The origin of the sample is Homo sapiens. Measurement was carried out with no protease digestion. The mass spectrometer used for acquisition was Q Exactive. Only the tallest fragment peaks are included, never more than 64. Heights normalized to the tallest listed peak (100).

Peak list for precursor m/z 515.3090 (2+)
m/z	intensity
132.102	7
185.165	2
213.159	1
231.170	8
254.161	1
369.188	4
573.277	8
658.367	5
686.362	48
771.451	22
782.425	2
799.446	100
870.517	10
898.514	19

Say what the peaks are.
132.102: y1 +L; 231.170: y2 +V; 254.161: b2 +RP; 369.188: b3 +D; 573.277: b5 +GF; 686.362: b6 +L; 799.446: b7 +L; 898.514: b8 +V; 213.159: y2-H2O; 782.425: b7-NH3; 658.367: a6; 771.451: a7; 870.517: a8

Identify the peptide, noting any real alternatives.
1. RPDGFLLVL | 99%